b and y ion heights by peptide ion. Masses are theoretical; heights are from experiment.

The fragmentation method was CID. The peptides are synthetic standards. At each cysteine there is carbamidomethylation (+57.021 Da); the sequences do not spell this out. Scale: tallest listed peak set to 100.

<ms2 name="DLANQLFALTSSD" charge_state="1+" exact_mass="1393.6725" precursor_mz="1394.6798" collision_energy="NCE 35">
<mzs>542.257 655.341 740.346 802.409 853.430 873.446 981.489 986.531 1087.578 1095.532 1166.569 1174.610 1261.642 1279.653</mzs>
<intensities>3 7 10 18 6 36 4 100 82 7 5 27 17 2</intensities>
<assignment>"b5" "b6" "y7" "b7" "y8" "b8" "y9" "b9" "b10" "y10" "y11" "b11" "b12" "y12"</assignment>
</ms2>

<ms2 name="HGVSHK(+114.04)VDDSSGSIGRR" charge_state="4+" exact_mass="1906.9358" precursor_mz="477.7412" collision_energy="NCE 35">
<mzs>175.119 195.088 251.166 259.627 294.156 323.193 366.709 381.188 388.242 392.851 410.225 430.230 440.869 464.239 467.739 469.880 487.744 501.326 509.926 518.247 525.252 526.582 538.936 545.257 571.959 574.786 578.615 588.358 590.966 645.379 660.800 695.855 704.316 760.385 807.901</mzs>
<intensities>3 6 2 6 4 4 7 31 4 1 38 28 1 42 22 2 4 3 10 13 61 4 16 12 22 100 6 2 84 1 1 24 3 1 3</intensities>
<assignment>"y1" "b2" "y4 2+" "b5 2+" "b3" "y6 2+" "y7 2+" "b4" "y3" "b10 3+" "y8 2+" "b7 2+" "b12 3+" "y12 3+" "y9 2+" "b13 3+" "b8 2+" "y4" "y13 3+" "b5" "y10 2+" "b15 3+" "y14 3+" "b9 2+" "y15 3+" "y11 2+" "b16 3+" "y5" "y16 3+" "y6" "b12 2+" "y12 2+" "b13 2+" "b6" "y14 2+"</assignment>
</ms2>

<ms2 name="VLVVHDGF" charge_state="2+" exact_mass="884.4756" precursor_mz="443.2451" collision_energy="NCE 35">
<mzs>166.086 213.160 274.681 312.228 337.169 360.706 393.711 411.297 475.194 548.355 574.262 663.382 673.330 720.404 786.414</mzs>
<intensities>6 43 4 9 3 2 2 3 5 6 20 1 100 4 5</intensities>
<assignment>"y1" "b2" "b5 2+" "b3" "y6 2+" "b7 2+" "y7 2+" "b4" "y4" "b5" "y5" "b6" "y6" "b7" "y7"</assignment>
</ms2>

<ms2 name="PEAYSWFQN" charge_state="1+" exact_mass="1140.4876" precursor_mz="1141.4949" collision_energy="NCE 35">
<mzs>408.188 461.203 548.235 594.267 681.299 734.314 844.362 881.383 915.400 1009.441</mzs>
<intensities>16 24 10 24 12 40 19 63 15 100</intensities>
<assignment>"y3" "b4" "b5" "y4" "y5" "b6" "y6" "b7" "y7" "b8"</assignment>
</ms2>

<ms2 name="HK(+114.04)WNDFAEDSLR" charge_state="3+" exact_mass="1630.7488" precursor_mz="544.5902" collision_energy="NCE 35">
<mzs>175.119 245.635 283.645 288.203 310.156 340.667 345.674 375.235 380.204 398.180 419.209 471.714 476.722 490.262 507.233 533.744 566.283 571.754 619.305 626.783 629.268 672.784 680.326 690.342 729.326 747.852 795.353 837.410 942.422 952.437 1013.459</mzs>
<intensities>6 2 2 4 3 8 8 20 12 20 18 78 7 72 77 21 6 26 97 4 12 11 10 100 40 2 23 11 12 3 3</intensities>
<assignment>"y1" "y4 2+" "b3 2+" "y2" "y5 2+" "b4 2+" "y6 2+" "y3" "b2" "b5 2+" "y7 2+" "b6 2+" "y8 2+" "y4" "b7 2+" "y9 2+" "b3" "b8 2+" "y5" "y10 2+" "b9 2+" "b10 2+" "b4" "y6" "b11 2+" "y11 2+" "b5" "y7" "b6" "y8" "b7"</assignment>
</ms2>

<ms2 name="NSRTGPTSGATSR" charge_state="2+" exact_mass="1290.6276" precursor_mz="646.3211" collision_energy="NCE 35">
<mzs>202.082 262.151 340.172 358.183 363.199 401.196 429.707 434.236 459.231 465.225 467.733 491.257 515.749 516.253 545.784 559.265 578.289 589.300 679.337 714.353 776.390 801.385 833.411 858.406 929.444 934.459 1030.491 1090.560 1117.523</mzs>
<intensities>4 8 4 29 8 8 8 8 12 8 4 29 17 21 12 8 33 25 8 17 54 17 92 8 29 100 21 4 25</intensities>
<assignment>"b2" "y2" "y7 2+" "b3" "y3" "b8 2+" "b9 2+" "y4" "b4" "b10 2+" "y10 2+" "y5" "b11 2+" "b5" "y11 2+" "b12 2+" "y6" "y12 2+" "y7" "b7" "y8" "b8" "y9" "b9" "b10" "y10" "b11" "y11" "b12"</assignment>
</ms2>